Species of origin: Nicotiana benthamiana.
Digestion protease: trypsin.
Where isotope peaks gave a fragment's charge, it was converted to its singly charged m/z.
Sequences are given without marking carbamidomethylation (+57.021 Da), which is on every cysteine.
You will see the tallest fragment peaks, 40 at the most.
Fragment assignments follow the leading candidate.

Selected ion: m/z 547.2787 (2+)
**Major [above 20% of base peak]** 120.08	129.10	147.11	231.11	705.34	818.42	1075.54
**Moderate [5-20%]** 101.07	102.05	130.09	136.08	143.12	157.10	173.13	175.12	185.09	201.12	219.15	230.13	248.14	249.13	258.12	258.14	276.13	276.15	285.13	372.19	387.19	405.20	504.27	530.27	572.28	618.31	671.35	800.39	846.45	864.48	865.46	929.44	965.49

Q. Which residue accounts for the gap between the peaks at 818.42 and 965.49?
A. Peak-to-peak difference 147.07; matches phenylalanine (F), residue mass 147.07.

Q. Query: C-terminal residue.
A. Lysine, written K.

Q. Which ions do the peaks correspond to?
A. 147.11 (y1 +K); 276.15 (y2 +E); 405.20 (y3 +E); 504.27 (y4 +V); 618.31 (y5 +N); 705.34 (y6 +S); 818.42 (y7 +L); 965.49 (y8 +F); 276.13 (b2 +QF); 129.10 (y1-H2O); 130.09 (y1-NH3); 258.14 (y2-H2O); 387.19 (y3-H2O); 258.12 (b2-H2O); 372.19 (b3-NH3); 572.28 (b5-H2O); 671.35 (b6-H2O); 800.39 (b7-H2O); 929.44 (b8-H2O); 101.07 (a1); 248.14 (a2); 173.13 (int LS-CO); 201.12 (int LS); 102.05 (E immonium); 120.08 (F immonium)

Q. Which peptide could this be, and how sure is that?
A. QFLSNVEEK
Estimated probability: 99%

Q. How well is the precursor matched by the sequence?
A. -2.1 ppm, based on a calculated m/z of 547.2798.

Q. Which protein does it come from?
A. Rhodanese-like domain-containing protein 11, chloroplastic isoform X1 (LOC104230545, A0A1U7WWJ6, Nicotiana sylvestris), residues 160 to 168; the same sequence is also encoded elsewhere (other genes: 2).

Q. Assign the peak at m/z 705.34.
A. m/z 705.34 is assigned as y6, that is, the last 6 residues (SNVEEK), charge 1+.

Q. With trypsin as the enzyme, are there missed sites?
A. No site was missed.